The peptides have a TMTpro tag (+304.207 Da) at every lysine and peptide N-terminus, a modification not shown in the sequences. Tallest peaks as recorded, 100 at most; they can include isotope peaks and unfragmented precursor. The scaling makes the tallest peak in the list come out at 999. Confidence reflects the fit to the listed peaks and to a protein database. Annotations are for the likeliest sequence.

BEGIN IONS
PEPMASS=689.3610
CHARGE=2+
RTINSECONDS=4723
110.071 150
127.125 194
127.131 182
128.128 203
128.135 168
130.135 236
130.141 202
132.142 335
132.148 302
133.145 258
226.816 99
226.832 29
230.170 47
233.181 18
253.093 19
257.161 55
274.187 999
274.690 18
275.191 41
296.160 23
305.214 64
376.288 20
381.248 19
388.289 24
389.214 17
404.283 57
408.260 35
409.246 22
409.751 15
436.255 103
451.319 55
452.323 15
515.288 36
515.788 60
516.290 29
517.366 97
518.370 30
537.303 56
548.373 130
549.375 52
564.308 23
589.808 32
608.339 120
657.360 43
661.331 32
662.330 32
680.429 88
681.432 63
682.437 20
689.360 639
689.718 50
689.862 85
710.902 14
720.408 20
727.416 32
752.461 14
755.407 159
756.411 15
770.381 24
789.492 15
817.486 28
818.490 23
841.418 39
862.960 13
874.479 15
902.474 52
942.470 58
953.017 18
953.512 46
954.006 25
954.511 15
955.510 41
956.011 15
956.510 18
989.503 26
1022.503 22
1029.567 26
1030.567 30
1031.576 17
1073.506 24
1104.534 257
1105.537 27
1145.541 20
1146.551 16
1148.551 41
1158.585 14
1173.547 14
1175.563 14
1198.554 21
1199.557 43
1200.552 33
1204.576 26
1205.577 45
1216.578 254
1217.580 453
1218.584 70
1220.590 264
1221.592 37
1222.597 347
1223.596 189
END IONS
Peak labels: y2 +VR (274.187); y3 +D (389.214); y6 +FFS (770.381); y7 +A (841.418); y8 +T (942.470); b1 +M (436.255); b2 +T (537.303); b3 +A (608.339); b4 +F (755.407); b5 +F (902.474); b6 +S (989.503); b7 +D (1104.534); y2-NH3 (257.161); a1 (408.260); a4 (727.416); a5 (874.479); p(2+) (689.360); tag ion (305.214); tag reporter (127.125); tag reporter (127.131); tag reporter (128.128); tag reporter (128.135); tag reporter (130.135); tag reporter (130.141); tag reporter (132.142); tag reporter (132.148); tag reporter (133.145); y2+i (275.191); p(2+)+i (689.862); b4+i (756.411); b7+i (1105.537)
Sequence: MTAFFSDVR
Chance of being right: 99%
Modifications: only the fixed ones
Precursor error: -0.6 ppm
Share of listed intensity explained: 57%
Measured neutral mass: 1376.707 Da
Order not fixed by the main ion series: V8-R9
Probable co-eluting peptide: VLYHPDPPTIHDFYGFPK/4 at m/z 688.63, with y1 (451.319); b2 (517.366); y2 (548.373); b3 (680.429); y4 (752.461); b4 (817.486); b6 (1029.567)

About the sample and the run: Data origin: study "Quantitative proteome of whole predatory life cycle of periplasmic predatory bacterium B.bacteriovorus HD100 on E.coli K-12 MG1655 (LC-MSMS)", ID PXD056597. The sample analysed here came from Bdellovibrio bacteriovorus HD100. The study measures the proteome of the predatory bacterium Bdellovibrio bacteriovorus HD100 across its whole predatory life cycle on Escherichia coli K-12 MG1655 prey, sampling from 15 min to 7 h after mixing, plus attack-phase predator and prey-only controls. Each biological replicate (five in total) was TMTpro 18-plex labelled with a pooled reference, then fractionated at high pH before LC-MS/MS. Conditions of this sample: strain: HD100 and K-12 MG1655; material: cell pellet; genotype: wild type; medium: Ca/HEPES buffer. Digested with trypsin. These spectra were measured on Orbitrap Fusion Lumos.